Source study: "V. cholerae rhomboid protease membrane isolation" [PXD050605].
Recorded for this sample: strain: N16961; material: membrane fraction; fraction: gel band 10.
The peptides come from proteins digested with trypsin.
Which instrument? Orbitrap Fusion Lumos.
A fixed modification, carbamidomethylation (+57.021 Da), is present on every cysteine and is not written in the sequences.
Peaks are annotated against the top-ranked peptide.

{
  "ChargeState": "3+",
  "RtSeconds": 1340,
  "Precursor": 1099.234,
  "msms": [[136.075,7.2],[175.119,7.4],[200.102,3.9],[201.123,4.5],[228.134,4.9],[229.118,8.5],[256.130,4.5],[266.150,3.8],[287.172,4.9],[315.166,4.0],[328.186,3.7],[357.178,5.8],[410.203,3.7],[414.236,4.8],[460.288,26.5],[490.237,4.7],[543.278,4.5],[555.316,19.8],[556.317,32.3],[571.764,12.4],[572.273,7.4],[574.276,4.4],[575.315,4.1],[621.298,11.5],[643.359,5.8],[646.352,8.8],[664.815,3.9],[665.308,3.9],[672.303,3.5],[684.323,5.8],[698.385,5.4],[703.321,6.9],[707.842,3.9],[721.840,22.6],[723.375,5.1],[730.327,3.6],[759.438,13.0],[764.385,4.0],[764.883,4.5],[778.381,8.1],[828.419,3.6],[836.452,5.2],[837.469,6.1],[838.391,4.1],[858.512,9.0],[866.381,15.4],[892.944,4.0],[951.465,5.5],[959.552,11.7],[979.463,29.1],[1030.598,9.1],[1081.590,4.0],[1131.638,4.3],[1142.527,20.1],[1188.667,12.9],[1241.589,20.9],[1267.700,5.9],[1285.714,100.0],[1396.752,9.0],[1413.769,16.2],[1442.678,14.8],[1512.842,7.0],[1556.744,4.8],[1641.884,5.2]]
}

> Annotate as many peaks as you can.
- 136.075: imm Y
- 175.119: y1
- 201.123: internal TV
- 228.134: internal VQ
- 229.118: internal VE
- 256.130: internal PGT
- 315.166: y6-NH3++
- 328.186: internal VEV
- 357.178: internal EVQ
- 460.288: y4
- 490.237: b8++
- 571.764: b9++
- 574.276: b5
- 575.315: y5
- 621.298: b10++
- 643.359: y13++
- 646.352: y6
- 664.815: b11++
- 684.323: b12-H2O++
- 698.385: y14-H2O++
- 703.321: b6
- 721.840: b13++
- 759.438: y7
- 778.381: b14++
- 838.391: a7
- 858.512: y8
- 866.381: b7
- 951.465: a8
- 959.552: y9
- 979.463: b8
- 1030.598: y10
- 1131.638: y11
- 1142.527: b9
- 1188.667: y12
- 1241.589: b10
- 1267.700: y13-H2O
- 1285.714: y13
- 1396.752: y14-NH3
- 1413.769: y14
- 1442.678: b13
- 1512.842: y15
- 1641.884: y16

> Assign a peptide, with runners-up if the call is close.
* LHGHEEYIYVSGGIVEVQPGTATVLADTAIR [firm]